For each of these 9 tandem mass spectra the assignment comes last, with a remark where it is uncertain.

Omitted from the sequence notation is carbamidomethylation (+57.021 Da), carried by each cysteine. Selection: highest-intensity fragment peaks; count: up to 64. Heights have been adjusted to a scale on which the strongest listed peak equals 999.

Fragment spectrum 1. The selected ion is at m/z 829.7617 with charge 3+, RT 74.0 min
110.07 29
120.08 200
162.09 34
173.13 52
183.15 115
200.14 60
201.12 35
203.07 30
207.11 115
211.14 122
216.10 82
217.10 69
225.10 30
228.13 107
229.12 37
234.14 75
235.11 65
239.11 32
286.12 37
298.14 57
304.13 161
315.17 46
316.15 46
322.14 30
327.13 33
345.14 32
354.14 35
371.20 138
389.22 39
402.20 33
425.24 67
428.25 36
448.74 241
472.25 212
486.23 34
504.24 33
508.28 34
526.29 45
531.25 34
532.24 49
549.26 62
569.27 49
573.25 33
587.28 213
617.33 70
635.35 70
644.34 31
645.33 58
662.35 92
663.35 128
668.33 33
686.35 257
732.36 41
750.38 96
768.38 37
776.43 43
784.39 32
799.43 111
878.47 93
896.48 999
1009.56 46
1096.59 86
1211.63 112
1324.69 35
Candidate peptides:
1. FSSLNLR[+0.9840]ETNLDSLPLVDTHSK: 70%
2. FSSLNLRETN[+0.9840]LDSLPLVDTHSK: 25%
The fragments leave the site open.
Ion assignments (best match): 110.07 is imm H, 120.08 is imm F, 173.13 is internal SL-28, 183.15 is internal LP-28, 200.14 is internal LN-28, 201.12 is internal SL, 203.07 is internal DS, 207.11 is a2, 211.14 is internal LP, 216.10 is internal TN, 217.10 is b2-18, 225.10 is internal HS, 228.13 is internal LN, 229.12 is internal LD, 234.14 is y2, 235.11 is b2, 239.11 is internal TH, 298.14 is internal LDS-18, 304.13 is b3-18, 315.17 is internal SLN, 316.15 is internal LDS, 322.14 is b3, 327.13 is internal ETN-18, 345.14 is internal ETN, 354.14 is internal DTH, 371.20 is y3, 402.20 is internal SSLN, 425.24 is internal PLVD, 428.25 is internal SLNL, 448.74 is y8^2, 472.25 is y4, 526.29 is internal PLVDT, 531.25 is b5-18, 532.24 is b5-17, 549.26 is b5, 569.27 is y5-18, 587.28 is y5, 644.34 is b6-18, 662.35 is b6, 663.35 is internal PLVDTH, 668.33 is y6-18, 686.35 is y6, 799.43 is y7, 878.47 is y8-18, 896.48 is y8, 1009.56 is y9, 1096.59 is y10, 1211.63 is y11

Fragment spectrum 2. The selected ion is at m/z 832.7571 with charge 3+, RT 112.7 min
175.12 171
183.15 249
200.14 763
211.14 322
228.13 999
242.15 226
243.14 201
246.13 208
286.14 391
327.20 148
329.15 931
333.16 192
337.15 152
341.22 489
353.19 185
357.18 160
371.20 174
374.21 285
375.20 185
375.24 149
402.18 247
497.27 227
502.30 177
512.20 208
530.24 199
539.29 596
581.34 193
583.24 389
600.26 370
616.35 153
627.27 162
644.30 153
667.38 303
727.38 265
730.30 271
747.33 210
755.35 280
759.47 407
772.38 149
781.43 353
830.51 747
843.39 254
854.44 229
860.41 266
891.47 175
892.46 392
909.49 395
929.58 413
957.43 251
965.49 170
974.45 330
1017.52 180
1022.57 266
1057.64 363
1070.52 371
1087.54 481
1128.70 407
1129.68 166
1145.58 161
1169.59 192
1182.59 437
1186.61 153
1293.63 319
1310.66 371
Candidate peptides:
1. GDLENAFLNLVQCIQNKPLYF: 99%
Chemical formula: C114H174N28O33S
Ion assignments: 183.15 is internal PL-28, 200.14 is internal LN-28, 211.14 is internal PL, 228.13 is internal LN, 242.15 is internal IQ, 243.14 is internal LE, 286.14 is b3, 327.20 is internal NLV, 329.15 is y2, 333.16 is internal NAF, 341.22 is internal LNL, 357.18 is internal LEN, 371.20 is internal QNK, 374.21 is internal PLY, 375.20 is internal FLN, 402.18 is internal QCI, 502.30 is internal KPLY, 512.20 is b5-17, 539.29 is y4, 583.24 is b6-17, 600.26 is b6, 667.38 is y5, 730.30 is b7-17, 747.33 is b7, 781.43 is y6, 843.39 is b8-17, 860.41 is b8, 892.46 is y7-17, 909.49 is y7, 957.43 is b9-17, 974.45 is b9, 1022.57 is y8, 1070.52 is b10-17, 1087.54 is b10, 1169.59 is b11-17, 1182.59 is y9, 1186.61 is b11, 1293.63 is y10-17, 1310.66 is y10

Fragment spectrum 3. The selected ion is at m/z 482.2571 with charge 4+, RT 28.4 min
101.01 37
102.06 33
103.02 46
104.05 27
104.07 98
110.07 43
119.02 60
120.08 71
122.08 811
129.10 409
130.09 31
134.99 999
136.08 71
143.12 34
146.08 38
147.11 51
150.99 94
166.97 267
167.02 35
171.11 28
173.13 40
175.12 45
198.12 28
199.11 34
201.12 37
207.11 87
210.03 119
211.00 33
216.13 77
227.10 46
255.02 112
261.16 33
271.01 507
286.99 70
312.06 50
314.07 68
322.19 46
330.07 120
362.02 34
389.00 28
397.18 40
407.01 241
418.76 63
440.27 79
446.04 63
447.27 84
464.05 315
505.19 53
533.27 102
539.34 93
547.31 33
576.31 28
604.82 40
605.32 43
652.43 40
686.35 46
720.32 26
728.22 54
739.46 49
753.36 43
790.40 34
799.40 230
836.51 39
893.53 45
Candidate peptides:
1. ISKPEYDEAGPSIVHRK: 99%
Chemical formula: C85H136N24O27
Ion assignments: 102.06 is imm E, 110.07 is imm H, 129.10 is y1-18, 130.09 is y1-17, 136.08 is imm Y, 147.11 is y1, 173.13 is a2, 201.12 is b2, 418.76 is y7^2, 440.27 is y3, 447.27 is y8^2, 533.27 is y14^3, 539.34 is y4, 547.31 is y10^2, 604.82 is y11^2, 652.43 is y5, 686.35 is y12^2, 739.46 is y6, 790.40 is y14-18^2, 799.40 is y14^2, 836.51 is y7, 893.53 is y8

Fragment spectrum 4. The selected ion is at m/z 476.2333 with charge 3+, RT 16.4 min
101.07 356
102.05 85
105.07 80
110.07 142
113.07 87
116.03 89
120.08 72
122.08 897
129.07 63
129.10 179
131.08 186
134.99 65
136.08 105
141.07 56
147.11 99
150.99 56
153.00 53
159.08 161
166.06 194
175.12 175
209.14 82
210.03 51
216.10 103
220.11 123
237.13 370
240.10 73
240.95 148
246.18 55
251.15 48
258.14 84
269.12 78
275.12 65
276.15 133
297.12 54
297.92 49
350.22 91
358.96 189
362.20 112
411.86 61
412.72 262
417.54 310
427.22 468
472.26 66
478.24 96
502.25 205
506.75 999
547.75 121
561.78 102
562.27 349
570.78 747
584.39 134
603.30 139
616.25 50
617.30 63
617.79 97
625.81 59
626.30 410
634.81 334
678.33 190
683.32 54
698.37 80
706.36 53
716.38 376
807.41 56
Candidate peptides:
1. ASQQGMTAYGTRR: 99%
Chemical formula: C57H95N21O20S
Ion assignments: 101.07 is imm Q, 131.08 is a2, 136.08 is imm Y, 141.07 is b2-18, 159.08 is b2, 175.12 is y1, 216.10 is internal SQ, 269.12 is b3-18, 362.20 is y6^2, 412.72 is y7^2, 472.26 is y4-17, 478.24 is y8^2, 506.75 is y9^2, 561.78 is y10-18^2, 562.27 is y10-17^2, 570.78 is y10^2, 617.79 is b12-18^2, 625.81 is y11-18^2, 626.30 is y11-17^2, 634.81 is y11^2, 678.33 is y12^2, 706.36 is y6-17, 807.41 is y7-17

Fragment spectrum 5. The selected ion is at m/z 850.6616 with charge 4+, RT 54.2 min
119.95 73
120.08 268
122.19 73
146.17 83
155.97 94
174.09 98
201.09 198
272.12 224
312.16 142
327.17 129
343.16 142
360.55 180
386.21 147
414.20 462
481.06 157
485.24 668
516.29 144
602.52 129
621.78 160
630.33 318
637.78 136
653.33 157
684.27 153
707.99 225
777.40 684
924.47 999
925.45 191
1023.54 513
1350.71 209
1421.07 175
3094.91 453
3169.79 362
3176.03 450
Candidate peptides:
1. AEAAAAPAAASGPNQMSFTFASPTQVFFNGANVR isolated at M+1: 90%
Chemical formula: C150H224N42O47S
Ion assignments: 120.08 is imm F, 201.09 is b2, 272.12 is b3, 327.17 is internal PTQ, 343.16 is b4, 386.21 is a5, 414.20 is b5, 485.24 is b6, 516.29 is y5, 630.33 is y6, 653.33 is b8, 777.40 is y7, 924.47 is y8, 1023.54 is y9

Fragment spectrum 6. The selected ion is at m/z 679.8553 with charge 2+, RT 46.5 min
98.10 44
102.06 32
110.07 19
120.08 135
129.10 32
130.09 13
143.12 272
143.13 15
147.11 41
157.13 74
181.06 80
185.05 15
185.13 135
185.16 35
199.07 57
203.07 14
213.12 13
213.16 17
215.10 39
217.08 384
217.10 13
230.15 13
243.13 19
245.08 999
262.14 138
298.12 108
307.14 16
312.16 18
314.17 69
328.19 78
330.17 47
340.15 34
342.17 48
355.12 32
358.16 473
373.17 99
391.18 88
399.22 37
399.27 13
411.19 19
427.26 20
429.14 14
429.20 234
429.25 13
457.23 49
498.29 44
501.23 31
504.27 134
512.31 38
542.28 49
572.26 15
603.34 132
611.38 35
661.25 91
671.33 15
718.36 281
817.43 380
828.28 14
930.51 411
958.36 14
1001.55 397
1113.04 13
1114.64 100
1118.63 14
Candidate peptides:
1. DELALVDVIEDK: 50%
2. DELALVDVLEDK: 50%
Leucine and isoleucine cannot be told apart here.
Ion assignments (best match): 102.06 is imm E, 129.10 is y1-18, 130.09 is y1-17, 147.11 is y1, 157.13 is internal LA-28, 185.13 is internal LA, 185.16 is internal LV-28, 213.16 is internal LV, 215.10 is internal VD, 217.08 is a2, 243.13 is internal EL, 245.08 is b2, 262.14 is y2, 314.17 is internal ELA, 328.19 is internal LVD, 330.17 is a3, 340.15 is b3-18, 358.16 is b3, 373.17 is y3-18, 391.18 is y3, 399.22 is internal ALVD, 411.19 is b4-18, 427.26 is internal ELAL, 429.20 is b4, 457.23 is internal DVIE, 504.27 is y4, 542.28 is b5, 603.34 is y5, 718.36 is y6, 817.43 is y7, 930.51 is y8, 1001.55 is y9, 1114.64 is y10

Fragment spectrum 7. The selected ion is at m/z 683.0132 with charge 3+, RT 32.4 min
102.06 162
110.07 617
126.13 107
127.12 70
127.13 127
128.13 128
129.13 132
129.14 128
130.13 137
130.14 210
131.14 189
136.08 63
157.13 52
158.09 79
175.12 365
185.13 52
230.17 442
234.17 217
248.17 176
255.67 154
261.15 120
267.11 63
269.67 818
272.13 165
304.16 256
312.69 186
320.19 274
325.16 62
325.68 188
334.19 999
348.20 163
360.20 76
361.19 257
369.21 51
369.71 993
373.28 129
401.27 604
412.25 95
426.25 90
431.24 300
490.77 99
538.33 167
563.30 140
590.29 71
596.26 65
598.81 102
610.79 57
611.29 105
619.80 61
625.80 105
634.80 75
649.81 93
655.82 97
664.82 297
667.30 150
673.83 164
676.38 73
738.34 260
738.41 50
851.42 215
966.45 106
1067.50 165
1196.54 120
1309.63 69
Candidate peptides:
1. [+43.0058]-TKKHEAIETDIAAYEER: 90%
Chemical formula: C87H139N25O32
Ion assignments: 102.06 is imm E, 110.07 is imm H, 136.08 is imm Y, 158.09 is y1-17, 175.12 is y1, 304.16 is y2, 596.26 is y4, 667.30 is y5, 738.34 is y6, 851.42 is y7, 966.45 is y8, 1067.50 is y9, 1196.54 is y10, 1309.63 is y11

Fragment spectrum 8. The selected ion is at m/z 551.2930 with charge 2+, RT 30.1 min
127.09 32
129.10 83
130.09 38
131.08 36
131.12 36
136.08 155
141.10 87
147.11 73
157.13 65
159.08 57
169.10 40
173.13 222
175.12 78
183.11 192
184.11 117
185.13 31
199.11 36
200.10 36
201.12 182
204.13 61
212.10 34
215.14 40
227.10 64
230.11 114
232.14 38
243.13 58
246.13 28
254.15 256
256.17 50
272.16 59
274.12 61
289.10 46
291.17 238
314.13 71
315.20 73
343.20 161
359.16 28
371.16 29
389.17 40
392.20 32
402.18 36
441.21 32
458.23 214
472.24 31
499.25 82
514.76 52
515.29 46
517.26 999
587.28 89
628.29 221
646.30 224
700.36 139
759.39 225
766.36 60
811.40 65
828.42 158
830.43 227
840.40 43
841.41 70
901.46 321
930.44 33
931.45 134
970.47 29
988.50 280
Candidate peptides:
1. ISAAIEPESGK: 99%
Chemical formula: C47H80N12O18
Ion assignments: 129.10 is y1-18, 130.09 is y1-17, 131.08 is internal SA-28, 147.11 is y1, 157.13 is internal AI-28, 159.08 is internal SA, 173.13 is a2, 183.11 is b2-18, 185.13 is internal AI, 199.11 is internal EP-28, 201.12 is b2, 204.13 is y2, 212.10 is internal SAA-18, 215.14 is internal IE-28, 227.10 is internal EP, 230.11 is internal SAA, 243.13 is internal IE, 254.15 is b3-18, 256.17 is internal AAI, 272.16 is b3, 291.17 is y3, 314.13 is internal PES, 315.20 is a4, 343.20 is b4, 371.16 is internal PESG, 499.25 is y5-18, 517.26 is y5, 628.29 is y6-18, 646.30 is y6, 759.39 is y7, 830.43 is y8, 901.46 is y9, 988.50 is y10

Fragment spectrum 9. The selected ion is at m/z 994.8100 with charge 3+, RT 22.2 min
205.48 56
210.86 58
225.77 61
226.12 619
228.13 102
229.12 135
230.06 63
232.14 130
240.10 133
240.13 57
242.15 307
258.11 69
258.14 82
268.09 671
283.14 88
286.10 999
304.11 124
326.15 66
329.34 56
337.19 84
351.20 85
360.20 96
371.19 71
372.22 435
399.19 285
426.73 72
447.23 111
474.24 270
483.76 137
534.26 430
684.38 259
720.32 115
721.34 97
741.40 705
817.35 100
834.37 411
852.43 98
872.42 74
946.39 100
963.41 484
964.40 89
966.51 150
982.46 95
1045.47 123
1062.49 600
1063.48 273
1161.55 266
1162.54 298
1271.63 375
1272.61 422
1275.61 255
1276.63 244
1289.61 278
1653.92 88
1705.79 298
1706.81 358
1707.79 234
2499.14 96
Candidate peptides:
1. IIQDRCPHTRDSTIQVVENGESSQGR: 90%
Chemical formula: C120H200N42O45S
Ion assignments: 232.14 is y2, 286.10 is internal DST-18, 304.11 is internal DST, 360.20 is y3, 447.23 is y4, 534.26 is y5, 720.32 is y7, 817.35 is y8-17, 834.37 is y8, 946.39 is y9-17, 963.41 is y9, 1045.47 is y10-17, 1062.49 is y10, 1161.55 is y11, 1289.61 is y12, 1705.79 is y16

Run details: Biological source: Homo sapiens. Peptides were fragmented with HCD.